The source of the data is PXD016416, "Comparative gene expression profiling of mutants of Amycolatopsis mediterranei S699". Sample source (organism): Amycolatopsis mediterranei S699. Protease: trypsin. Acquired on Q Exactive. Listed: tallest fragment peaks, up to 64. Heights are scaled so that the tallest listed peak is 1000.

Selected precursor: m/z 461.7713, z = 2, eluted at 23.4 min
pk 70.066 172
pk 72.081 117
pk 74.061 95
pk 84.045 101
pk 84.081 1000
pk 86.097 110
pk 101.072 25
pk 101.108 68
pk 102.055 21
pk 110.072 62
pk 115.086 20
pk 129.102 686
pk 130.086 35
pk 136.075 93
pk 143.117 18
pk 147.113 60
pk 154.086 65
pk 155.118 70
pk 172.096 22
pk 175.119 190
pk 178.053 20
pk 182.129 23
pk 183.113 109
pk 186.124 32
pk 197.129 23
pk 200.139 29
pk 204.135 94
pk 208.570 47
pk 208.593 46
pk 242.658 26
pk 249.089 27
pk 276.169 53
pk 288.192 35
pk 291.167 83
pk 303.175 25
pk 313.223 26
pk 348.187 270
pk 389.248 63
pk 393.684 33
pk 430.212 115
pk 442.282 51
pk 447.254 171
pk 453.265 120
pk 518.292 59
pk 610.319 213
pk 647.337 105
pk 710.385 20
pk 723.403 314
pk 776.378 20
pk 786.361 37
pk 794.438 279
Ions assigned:
m/z 72.081: imm. V
m/z 84.081: imm. K-NH3
m/z 86.097: imm. L/I
m/z 101.108: a_1
m/z 129.102: y_1-H2O
m/z 130.086: y_1-NH3
m/z 136.075: imm. Y
m/z 147.113: y_1
m/z 182.129: b_2-H2O
m/z 183.113: b_2-NH3
m/z 186.124: y_2-H2O
m/z 200.139: b_2
m/z 204.135: y_2
m/z 291.167: y_3
m/z 313.223: b_3
m/z 348.187: y_4
m/z 447.254: y_5
m/z 610.319: y_6
m/z 723.403: y_7
m/z 794.438: y_8
Top hit: KALYVGSGK
Estimated confidence: 99%
Precursor error: -0.3 ppm | Backbone bonds with an ion: 8 of 8 | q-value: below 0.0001 | Protein match: CobQ/CobB/MinD/ParA nucleotide binding domain-containing protein (RAM_02565, A0A9R0NQY0) | Taxon: Amycolatopsis mediterranei | Stretches of unproven order: none
Another precursor seems to contribute: M[+15.9949]EEELTR (2+, m/z 462.21): y_1 175.119, y_3 389.248, y_4 518.292, y_5 647.337, y_6 776.378